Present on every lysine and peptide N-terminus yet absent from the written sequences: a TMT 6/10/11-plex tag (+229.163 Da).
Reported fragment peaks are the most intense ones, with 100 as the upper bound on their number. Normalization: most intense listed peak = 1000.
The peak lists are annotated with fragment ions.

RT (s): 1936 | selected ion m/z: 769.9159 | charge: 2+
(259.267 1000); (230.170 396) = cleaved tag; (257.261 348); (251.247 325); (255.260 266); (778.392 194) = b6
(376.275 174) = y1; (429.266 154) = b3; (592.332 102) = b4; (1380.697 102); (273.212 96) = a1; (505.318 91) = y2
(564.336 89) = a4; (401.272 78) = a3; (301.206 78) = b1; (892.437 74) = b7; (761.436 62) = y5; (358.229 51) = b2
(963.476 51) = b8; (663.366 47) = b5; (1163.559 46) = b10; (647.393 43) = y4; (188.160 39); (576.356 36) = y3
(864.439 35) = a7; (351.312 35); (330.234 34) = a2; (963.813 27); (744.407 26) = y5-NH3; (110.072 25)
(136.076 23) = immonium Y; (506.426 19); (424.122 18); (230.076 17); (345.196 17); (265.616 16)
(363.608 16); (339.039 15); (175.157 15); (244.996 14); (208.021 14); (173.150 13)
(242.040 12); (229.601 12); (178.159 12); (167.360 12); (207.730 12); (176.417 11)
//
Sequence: AGAYADNAAEK
Conf.: 0.99
Other contenders: nothing close
Monoisotopic mass: 1537.8142 Da
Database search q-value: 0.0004
Protein's organism: Pisum sativum
Measured neutral mass: 1537.817 Da
Residues whose order the peaks leave open: none

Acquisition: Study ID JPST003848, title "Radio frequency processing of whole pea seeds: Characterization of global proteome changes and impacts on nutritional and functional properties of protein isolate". The sample originates from Lathyrus oleraceus subsp. oleraceus. Recorded for this sample: material: seed protein isolate. The protein sample was treated with trypsin for digestion. MS instrument: Q Exactive.